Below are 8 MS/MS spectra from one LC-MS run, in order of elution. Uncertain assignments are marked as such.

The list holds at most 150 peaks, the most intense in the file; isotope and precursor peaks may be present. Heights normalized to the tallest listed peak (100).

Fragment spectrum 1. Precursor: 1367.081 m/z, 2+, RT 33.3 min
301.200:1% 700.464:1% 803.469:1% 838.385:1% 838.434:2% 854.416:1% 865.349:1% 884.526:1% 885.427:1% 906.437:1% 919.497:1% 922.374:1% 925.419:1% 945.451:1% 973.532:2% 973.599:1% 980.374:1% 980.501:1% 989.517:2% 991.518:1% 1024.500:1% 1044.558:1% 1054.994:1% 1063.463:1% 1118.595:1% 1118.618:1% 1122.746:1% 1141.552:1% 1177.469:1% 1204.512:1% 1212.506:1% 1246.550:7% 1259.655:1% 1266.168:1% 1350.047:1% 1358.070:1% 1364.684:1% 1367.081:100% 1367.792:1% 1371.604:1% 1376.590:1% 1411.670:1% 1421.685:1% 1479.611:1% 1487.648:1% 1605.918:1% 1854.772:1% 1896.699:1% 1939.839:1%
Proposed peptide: MYQGAGGEAGGPGASGMDDDAPPASGGAGPK
Conf.: 90%
Chemical formula: C111H169N33O44S2
Annotated peaks: y10 (838.43); y12 (1024.50); y23 (1939.84); y25^2+ (1063.46); b9 (865.35); b10 (922.37); b14 (1204.51); b17 (1479.61); prec-18^2+ (1358.07); prec^2+ (1367.08)

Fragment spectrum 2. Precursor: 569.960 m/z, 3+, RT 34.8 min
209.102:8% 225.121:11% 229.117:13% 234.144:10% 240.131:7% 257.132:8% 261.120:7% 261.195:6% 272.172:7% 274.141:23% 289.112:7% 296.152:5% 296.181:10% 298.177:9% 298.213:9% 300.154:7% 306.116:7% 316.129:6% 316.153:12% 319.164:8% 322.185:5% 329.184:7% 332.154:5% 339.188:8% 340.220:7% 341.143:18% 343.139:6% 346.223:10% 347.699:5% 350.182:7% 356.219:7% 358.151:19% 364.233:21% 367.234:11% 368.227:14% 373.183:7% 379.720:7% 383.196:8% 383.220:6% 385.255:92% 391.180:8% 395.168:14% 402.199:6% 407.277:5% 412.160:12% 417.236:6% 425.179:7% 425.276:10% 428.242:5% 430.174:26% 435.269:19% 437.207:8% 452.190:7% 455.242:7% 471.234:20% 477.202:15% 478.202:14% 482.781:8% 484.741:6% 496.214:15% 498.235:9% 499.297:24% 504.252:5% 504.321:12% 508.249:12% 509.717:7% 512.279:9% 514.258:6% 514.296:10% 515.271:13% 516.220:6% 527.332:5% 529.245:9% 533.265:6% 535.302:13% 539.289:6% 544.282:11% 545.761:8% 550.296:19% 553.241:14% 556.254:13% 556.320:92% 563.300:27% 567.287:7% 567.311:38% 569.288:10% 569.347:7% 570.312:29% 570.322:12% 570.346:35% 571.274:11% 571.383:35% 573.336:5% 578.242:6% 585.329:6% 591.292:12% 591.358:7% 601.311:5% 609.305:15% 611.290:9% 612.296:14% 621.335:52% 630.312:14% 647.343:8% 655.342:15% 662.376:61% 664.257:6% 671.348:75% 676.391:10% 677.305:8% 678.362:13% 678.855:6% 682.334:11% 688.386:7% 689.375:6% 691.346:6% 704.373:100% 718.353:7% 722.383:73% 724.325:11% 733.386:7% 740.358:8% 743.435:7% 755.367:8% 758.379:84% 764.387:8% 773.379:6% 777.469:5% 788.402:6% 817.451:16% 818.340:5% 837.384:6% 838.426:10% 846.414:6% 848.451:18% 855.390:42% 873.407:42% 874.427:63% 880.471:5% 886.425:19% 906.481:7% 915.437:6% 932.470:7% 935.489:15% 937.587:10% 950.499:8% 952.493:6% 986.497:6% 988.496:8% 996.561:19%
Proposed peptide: ILHADATLDSDGNPIR
Conf.: 99%
Chemical formula: C72H118N22O26
Annotated peaks: y3 (385.26); y4 (499.30); y5 (556.32); y6 (671.35); y7 (758.38); y8 (873.41); y8^2+ (437.21); y9 (986.50); b3 (364.23); b4 (435.27); b5 (550.30); b6 (621.34); b7 (722.38); b9 (950.50); y3-17 (368.23); y5-17 (539.29); y8-18 (855.39); y9-18^2+ (484.74); b3-18 (346.22); b7-18 (704.37); b8-18 (817.45); a4 (407.28); HA internal (209.10); LD internal (229.12); LDS internal (316.15); LHA internal (322.19); HADA internal (395.17)

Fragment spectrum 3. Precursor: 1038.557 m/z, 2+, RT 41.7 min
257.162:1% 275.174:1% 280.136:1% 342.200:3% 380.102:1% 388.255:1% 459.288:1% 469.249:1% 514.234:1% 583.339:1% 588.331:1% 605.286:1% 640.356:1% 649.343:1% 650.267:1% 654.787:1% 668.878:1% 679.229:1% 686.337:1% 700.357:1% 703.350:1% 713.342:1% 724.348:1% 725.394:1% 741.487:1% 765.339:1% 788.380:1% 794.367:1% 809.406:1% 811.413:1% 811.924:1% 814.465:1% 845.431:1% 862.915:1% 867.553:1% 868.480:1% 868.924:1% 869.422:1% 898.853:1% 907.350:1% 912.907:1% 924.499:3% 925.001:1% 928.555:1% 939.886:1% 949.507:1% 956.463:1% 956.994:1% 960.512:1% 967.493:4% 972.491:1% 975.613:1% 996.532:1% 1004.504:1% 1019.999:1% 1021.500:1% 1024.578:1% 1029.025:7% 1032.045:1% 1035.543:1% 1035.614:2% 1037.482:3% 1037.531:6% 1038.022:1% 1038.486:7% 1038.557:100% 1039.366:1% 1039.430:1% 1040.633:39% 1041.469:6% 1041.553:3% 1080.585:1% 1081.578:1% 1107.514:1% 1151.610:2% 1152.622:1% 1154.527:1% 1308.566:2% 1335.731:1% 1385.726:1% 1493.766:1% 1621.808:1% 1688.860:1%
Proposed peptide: IDLIQENVAINQHEAIQK
Conf.: 99%
Chemical formula: C90H150N26O30
Annotated peaks: y2 (275.17); y3 (388.26); y4 (459.29); y5 (588.33); y6 (725.39); y8 (967.49); y9 (1080.59); y10 (1151.61); y13 (1493.77); y14 (1621.81); y14^2+ (811.41); y16^2+ (924.50); b3 (342.20); b5 (583.34); b9 (996.53); b14^2+ (809.41); b15 (1688.86); b17-17^2+ (956.99); prec^2+ (1038.56); y16^2+ iso1 (925.00); y10 iso1 (1152.62)

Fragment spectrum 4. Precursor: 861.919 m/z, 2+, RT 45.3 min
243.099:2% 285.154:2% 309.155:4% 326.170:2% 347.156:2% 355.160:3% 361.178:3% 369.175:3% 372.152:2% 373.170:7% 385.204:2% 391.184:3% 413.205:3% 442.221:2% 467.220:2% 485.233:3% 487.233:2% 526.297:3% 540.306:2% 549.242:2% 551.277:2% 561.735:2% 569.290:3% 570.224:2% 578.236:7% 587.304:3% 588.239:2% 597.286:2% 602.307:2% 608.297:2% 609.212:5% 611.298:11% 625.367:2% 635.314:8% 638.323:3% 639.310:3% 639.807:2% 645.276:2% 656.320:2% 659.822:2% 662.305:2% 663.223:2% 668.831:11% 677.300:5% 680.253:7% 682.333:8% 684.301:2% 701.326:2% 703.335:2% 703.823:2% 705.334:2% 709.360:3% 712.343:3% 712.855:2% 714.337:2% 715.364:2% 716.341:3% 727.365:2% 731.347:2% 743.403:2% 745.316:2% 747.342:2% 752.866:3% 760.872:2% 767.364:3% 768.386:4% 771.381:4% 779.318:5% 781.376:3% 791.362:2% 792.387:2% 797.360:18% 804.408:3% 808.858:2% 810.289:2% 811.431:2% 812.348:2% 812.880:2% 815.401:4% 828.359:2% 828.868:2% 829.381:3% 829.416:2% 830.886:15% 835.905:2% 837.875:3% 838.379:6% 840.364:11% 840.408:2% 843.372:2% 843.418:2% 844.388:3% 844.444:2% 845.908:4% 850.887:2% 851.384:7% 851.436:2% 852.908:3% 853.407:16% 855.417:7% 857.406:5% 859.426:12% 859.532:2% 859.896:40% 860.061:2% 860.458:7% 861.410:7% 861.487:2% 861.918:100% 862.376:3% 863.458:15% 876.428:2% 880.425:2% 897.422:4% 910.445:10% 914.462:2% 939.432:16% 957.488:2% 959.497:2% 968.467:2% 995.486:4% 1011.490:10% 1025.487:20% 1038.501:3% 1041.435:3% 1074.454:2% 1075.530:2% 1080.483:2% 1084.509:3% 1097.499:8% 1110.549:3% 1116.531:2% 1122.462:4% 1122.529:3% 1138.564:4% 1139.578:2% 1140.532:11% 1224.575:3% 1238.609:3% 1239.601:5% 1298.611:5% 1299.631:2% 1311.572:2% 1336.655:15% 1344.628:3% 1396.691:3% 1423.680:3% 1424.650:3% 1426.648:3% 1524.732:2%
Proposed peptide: DANALDKDLEASGFTR
Conf.: 90%
Chemical formula: C72H115N21O28
Annotated peaks: y6 (638.32); y7 (767.36); y9 (995.49); y11 (1238.61); y15^2+ (804.41); b4 (372.15); b5 (485.23); b8 (843.37); y11-17^2+ (611.30); y13-17^2+ (703.34); b5-18 (467.22); b9-17 (939.43); prec-18^2+ (852.91); prec-17^2+ (853.41); prec^2+ (861.92)

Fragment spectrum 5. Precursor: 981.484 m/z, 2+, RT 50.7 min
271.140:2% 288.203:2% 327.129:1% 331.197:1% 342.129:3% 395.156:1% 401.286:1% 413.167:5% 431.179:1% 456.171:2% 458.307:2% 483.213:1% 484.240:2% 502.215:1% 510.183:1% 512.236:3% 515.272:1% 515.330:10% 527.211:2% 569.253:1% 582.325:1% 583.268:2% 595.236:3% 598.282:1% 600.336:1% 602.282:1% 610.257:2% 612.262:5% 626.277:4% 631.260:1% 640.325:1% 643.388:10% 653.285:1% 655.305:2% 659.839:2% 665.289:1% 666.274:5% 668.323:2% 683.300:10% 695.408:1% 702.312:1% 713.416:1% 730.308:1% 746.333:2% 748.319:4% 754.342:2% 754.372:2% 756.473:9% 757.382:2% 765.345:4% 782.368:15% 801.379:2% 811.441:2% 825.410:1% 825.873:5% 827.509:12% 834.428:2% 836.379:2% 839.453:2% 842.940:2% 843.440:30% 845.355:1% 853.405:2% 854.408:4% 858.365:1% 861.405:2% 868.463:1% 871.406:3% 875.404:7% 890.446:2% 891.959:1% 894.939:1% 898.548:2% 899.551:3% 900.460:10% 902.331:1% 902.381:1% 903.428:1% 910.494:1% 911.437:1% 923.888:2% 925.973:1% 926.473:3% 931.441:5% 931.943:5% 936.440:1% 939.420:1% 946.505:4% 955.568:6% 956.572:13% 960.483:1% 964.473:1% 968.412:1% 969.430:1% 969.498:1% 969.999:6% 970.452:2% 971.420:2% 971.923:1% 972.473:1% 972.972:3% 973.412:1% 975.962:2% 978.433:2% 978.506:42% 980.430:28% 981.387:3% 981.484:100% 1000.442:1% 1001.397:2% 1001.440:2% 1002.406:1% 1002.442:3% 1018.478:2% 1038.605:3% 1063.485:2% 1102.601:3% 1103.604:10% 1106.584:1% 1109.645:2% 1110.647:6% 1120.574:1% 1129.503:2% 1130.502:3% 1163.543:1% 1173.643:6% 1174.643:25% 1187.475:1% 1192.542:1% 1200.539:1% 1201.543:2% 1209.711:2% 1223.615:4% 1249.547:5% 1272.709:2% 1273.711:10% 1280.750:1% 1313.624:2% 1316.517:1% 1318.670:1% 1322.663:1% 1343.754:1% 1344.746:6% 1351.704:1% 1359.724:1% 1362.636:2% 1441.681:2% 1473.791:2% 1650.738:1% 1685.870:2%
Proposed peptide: VIVSGGSIGEMALHFC(cam)ER
Conf.: 90%
Chemical formula: C84H136N24O26S2
Protein's organism: Arabidopsis thaliana
Annotated peaks: y5 (748.32); y6 (861.41); y8 (1063.49); y10 (1249.55); y11 (1362.64); y15 (1650.74); y15^2+ (825.87); y16^2+ (875.40); b7 (600.34); b8 (713.42); b14 (1351.70); y5-18 (730.31); b7-18 (582.33); b8-18 (695.41); prec-18^2+ (972.47); prec-17^2+ (972.97); prec^2+ (981.48)

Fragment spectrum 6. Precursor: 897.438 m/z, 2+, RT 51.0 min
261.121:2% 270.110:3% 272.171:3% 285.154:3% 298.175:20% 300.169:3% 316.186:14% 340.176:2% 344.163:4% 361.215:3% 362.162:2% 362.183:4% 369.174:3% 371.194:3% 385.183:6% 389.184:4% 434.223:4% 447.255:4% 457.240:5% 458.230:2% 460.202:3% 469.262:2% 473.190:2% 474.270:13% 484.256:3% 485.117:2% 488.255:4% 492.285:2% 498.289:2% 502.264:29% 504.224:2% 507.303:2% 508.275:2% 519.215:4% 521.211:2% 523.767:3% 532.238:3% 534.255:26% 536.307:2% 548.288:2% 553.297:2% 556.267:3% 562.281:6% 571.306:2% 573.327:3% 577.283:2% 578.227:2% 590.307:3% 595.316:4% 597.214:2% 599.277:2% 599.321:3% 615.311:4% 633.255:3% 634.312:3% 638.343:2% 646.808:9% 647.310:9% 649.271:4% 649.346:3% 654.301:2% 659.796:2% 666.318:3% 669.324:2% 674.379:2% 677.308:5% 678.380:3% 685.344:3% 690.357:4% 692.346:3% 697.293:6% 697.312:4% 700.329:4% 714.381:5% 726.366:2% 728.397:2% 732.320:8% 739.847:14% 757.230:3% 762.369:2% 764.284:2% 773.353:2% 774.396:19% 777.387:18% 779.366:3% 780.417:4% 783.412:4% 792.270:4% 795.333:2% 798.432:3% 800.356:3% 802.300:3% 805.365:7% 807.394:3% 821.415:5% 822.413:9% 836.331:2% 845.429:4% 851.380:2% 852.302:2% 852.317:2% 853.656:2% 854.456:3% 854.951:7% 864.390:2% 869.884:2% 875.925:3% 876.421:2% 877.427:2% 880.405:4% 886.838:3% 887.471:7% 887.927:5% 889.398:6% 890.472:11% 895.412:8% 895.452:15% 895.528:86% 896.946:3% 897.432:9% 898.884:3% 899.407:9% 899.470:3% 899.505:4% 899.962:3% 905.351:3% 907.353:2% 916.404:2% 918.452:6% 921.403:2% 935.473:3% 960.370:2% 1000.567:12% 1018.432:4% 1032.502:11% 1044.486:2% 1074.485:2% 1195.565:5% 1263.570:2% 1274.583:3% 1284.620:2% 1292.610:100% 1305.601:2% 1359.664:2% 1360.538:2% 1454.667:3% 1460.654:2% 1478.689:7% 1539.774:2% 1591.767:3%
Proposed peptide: TTLWPYNLQDGAAESK
Conf.: 99%
Chemical formula: C80H120N20O27
Annotated peaks: y4 (434.22); y6 (562.28); y7 (677.31); y8 (805.37); y9 (918.45); y10 (1032.50); y11 (1195.57); y12 (1292.61); y12^2+ (646.81); y13 (1478.69); y13^2+ (739.85); y14 (1591.77); b3 (316.19); b4 (502.26); b5 (599.32); y12-18 (1274.58); b3-18 (298.18); b4-18 (484.26); a4 (474.27); prec^2+ (897.43); y12^2+ iso1 (647.31)

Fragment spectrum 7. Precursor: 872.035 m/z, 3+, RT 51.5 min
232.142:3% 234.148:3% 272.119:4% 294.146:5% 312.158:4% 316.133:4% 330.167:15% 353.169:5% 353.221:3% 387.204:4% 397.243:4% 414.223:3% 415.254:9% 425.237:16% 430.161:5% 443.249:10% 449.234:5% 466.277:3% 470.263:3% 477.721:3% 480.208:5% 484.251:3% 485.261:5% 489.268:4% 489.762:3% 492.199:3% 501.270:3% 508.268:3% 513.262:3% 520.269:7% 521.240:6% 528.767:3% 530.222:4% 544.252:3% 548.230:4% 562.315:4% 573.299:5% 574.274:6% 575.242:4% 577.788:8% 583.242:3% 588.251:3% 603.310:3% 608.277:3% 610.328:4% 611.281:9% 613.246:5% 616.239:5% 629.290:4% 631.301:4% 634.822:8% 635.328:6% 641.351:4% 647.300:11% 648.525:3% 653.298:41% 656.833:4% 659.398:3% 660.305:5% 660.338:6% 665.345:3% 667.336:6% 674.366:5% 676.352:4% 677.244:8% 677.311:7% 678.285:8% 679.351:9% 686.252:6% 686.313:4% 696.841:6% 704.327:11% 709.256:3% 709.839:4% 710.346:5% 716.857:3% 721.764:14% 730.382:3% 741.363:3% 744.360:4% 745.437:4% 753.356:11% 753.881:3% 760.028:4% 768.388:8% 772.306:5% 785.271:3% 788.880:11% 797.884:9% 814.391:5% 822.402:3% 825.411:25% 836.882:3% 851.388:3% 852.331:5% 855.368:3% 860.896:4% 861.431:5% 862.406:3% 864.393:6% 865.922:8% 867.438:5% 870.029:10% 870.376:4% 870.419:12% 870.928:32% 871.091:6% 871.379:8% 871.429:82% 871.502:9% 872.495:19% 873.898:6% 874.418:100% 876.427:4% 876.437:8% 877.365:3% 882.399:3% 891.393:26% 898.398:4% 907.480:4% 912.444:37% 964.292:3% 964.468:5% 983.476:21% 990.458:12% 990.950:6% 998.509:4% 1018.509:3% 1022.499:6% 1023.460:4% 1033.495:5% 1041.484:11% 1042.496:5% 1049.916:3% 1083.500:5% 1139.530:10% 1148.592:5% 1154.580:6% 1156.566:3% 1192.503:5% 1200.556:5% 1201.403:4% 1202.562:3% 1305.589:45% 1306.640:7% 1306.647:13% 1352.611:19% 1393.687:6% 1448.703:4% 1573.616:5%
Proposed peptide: DNPGLDDDDEDTSALESGTFNTASK
Conf.: 90%
Chemical formula: C105H160N28O50
Annotated peaks: y2 (234.15); y5 (520.27); y6 (667.34); y7 (768.39); y8 (825.41); y9 (912.44); y10 (1041.48); y10^2+ (521.24); y11 (1154.58); y11^2+ (577.79); y13^2+ (656.83); b11 (1201.40); b15 (1573.62); y10-18 (1023.46); b5-17 (480.21); y10 iso1 (1042.50)

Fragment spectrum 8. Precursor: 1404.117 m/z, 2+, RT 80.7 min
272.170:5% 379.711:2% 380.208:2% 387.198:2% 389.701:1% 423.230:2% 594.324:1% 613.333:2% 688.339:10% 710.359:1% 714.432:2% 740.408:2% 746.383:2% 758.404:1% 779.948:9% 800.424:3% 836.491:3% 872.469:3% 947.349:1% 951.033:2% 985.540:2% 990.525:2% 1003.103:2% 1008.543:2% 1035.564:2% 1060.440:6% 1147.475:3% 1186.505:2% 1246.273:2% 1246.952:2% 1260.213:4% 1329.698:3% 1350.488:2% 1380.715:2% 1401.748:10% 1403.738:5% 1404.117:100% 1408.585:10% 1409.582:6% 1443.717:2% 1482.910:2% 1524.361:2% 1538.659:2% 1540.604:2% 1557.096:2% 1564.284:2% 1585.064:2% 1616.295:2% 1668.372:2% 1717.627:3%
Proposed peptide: DQESFDEYYSQM(ox)PWLALPFGDPR
Conf.: 60%
Annotated peaks: y2 (272.17); y3 (387.20); y6 (688.34); y8 (872.47); y9 (985.54); prec^2+ (1404.12)

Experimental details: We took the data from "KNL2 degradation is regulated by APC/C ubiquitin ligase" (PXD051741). organism=Arabidopsis thaliana. The sample: extract: IgG bead affinity purification, in-gel tryptic digest. Enzyme used for proteolysis: trypsin. The instrument in this experiment was maXis.